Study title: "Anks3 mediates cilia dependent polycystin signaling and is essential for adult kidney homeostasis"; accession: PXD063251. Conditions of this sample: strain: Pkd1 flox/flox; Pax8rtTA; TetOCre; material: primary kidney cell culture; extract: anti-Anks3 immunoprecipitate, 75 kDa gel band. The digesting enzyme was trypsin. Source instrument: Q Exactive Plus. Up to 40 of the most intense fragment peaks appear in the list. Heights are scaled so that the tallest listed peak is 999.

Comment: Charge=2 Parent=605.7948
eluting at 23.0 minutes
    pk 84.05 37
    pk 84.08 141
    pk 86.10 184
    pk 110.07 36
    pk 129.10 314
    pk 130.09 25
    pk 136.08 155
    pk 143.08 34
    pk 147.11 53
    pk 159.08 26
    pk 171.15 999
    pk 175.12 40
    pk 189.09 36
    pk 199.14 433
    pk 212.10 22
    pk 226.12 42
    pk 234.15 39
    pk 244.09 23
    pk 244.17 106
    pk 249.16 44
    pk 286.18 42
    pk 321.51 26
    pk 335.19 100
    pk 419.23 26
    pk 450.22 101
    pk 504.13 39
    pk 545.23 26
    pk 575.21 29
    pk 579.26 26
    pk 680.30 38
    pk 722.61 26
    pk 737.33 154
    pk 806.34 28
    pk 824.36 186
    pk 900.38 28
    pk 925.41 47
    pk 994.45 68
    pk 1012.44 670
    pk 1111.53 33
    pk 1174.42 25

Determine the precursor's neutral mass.
Taking the proton mass 1.00728 off the m/z and then multiplying by 2 gives 1209.575 Da.

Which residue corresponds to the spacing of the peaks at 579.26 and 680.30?
The interval measures 101.04 and matches threonine (T), residue mass 101.05.

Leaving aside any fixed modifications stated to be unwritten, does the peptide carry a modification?
None.

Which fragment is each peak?
147.11 is y1, 234.15 is y2, 335.19 is y3, 450.22 is y4, 579.26 is y5, 680.30 is y6, 737.33 is y7, 824.36 is y8, 925.41 is y9, 1012.44 is y10, 199.14 is b2, 286.18 is b3, 129.10 is y1-H2O, 130.09 is y1-NH3, 171.15 is a2, 159.08 is int. GT, 189.09 is int. ST, 84.05 is imm(E-H2O), 84.08 is imm(K-NH3)

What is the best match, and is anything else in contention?
1. VVSTSGTEDTSK, 99%

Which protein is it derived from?
Patatin-like phospholipase domain-containing protein 6 (Pnpla6, Q3TRM4), residues 354 to 365.

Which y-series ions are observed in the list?
y1, y2, y3, y4, y5, y6, y7, y8, y9 and y10.